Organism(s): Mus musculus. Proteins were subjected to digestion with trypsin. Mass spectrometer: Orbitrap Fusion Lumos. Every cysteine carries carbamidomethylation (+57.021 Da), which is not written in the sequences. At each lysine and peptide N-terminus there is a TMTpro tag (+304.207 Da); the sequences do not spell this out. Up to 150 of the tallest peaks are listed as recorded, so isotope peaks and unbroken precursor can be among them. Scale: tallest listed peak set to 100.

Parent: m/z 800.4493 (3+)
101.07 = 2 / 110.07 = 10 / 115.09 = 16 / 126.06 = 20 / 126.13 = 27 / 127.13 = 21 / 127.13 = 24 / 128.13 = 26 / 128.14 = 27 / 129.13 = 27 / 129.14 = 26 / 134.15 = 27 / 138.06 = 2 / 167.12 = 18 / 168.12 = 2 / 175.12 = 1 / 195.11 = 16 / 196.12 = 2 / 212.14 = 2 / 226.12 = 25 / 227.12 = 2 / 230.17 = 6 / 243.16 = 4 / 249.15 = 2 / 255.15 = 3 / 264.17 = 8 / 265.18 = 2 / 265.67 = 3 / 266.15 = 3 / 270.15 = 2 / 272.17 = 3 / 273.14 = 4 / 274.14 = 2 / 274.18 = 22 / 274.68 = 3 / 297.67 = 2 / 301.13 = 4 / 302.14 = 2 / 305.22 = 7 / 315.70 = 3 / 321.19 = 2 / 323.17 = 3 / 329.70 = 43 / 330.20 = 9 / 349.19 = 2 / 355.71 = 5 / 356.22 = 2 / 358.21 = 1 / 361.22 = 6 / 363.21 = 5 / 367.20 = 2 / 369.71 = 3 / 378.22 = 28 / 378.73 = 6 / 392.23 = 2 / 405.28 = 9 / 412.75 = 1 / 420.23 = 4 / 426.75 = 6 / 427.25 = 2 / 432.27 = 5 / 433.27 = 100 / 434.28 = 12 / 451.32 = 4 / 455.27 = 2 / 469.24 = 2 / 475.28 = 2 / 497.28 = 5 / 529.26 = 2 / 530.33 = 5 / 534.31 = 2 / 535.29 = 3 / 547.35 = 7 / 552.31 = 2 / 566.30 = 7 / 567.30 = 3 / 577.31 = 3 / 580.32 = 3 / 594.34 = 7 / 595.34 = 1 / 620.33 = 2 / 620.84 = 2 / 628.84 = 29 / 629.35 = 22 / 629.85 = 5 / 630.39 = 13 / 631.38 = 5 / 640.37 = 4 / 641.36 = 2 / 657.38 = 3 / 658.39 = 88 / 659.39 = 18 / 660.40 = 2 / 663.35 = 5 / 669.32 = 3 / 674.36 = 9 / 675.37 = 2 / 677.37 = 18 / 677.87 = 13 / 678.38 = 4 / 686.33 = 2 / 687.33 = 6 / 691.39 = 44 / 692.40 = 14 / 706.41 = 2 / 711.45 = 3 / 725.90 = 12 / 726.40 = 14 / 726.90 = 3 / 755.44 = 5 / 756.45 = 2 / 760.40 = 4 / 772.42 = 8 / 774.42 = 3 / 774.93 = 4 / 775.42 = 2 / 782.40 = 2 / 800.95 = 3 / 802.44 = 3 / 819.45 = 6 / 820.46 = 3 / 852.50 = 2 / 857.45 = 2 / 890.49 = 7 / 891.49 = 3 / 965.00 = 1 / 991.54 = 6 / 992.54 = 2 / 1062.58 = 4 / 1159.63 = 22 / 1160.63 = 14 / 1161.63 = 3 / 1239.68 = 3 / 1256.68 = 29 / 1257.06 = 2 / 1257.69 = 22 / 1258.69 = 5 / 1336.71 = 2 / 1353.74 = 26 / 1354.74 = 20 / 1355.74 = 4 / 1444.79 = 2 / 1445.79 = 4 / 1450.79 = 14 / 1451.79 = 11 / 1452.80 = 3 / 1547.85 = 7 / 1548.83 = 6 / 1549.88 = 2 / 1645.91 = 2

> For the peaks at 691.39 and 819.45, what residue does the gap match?
Between the peaks lies a gap of 128.06, matching glutamine (Q), for which the residue mass is 128.06.

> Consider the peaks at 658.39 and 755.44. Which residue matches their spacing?
The observed gap, 97.05, agrees with the residue mass of proline (P), 97.05.

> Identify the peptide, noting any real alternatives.
QPQPPPPPPPATAQPPPGAPR
Match confidence: 99%

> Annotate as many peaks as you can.
101.07 is imm Q | 126.13 is tag reporter | 127.13 is tag reporter | 127.13 is tag reporter | 128.13 is tag reporter | 128.14 is tag reporter | 129.13 is tag reporter | 129.14 is tag reporter | 134.15 is tag reporter | 167.12 is internal-PP-CO | 168.12 is internal-PP-CO M+1 | 175.12 is y1 | 195.11 is internal-PP | 196.12 is internal-PP M+1 | 226.12 is internal-PQ | 227.12 is internal-PQ M+1 | 249.15 is y5++ | 255.15 is y2-NH3 | 266.15 is internal-PPA | 270.15 is internal-PAT | 272.17 is y2 | 297.67 is y6++ | 305.22 is whole tag | 323.17 is internal-PQP | 349.19 is internal-PPPG | 363.21 is internal-PPPA | 367.20 is internal-PPAT | 405.28 is a1 | 420.23 is internal-PQPP | 433.27 is b1 | 434.28 is b1 M+1 | 469.24 is internal-PATAQ | 497.28 is y5 | 530.33 is b2 | 535.29 is internal-PPPATA | 566.30 is internal-PPATAQ | 567.30 is internal-PPATAQ M+1 | 577.31 is y6-NH3 | 580.32 is y12++ | 594.34 is y6 | 595.34 is y6 M+1 | 620.33 is y13-NH3++ | 620.84 is y13-NH3++ M+1 | 628.84 is y13++ | 629.35 is y13++ M+1 | 629.85 is y13++ M+2 | 630.39 is a3 | 640.37 is b3-H2O | 641.36 is b3-NH3 | 658.39 is b3 | 659.39 is b3 M+1 | 660.40 is b3 M+2 | 674.36 is y7-NH3 | 675.37 is y7-NH3 M+1 | 677.37 is y14++ | 677.87 is y14++ M+1 | 678.38 is y14++ M+2 | 691.39 is y7 | 692.40 is y7 M+1 | 725.90 is y15++ | 726.40 is y15++ M+1 | 726.90 is y15++ M+2 | 755.44 is b4 | 774.42 is y16++ | 774.93 is y16++ M+1 | 819.45 is y8 | 852.50 is b5 | 890.49 is y9 | 891.49 is y9 M+1 | 991.54 is y10 | 992.54 is y10 M+1 | 1062.58 is y11 | 1159.63 is y12 | 1160.63 is y12 M+1 | 1161.63 is y12 M+2 | 1256.68 is y13 | 1257.69 is y13 M+1 | 1258.69 is y13 M+2 | 1336.71 is y14-NH3 | 1353.74 is y14 | 1354.74 is y14 M+1 | 1355.74 is y14 M+2 | 1450.79 is y15 | 1451.79 is y15 M+1 | 1547.85 is y16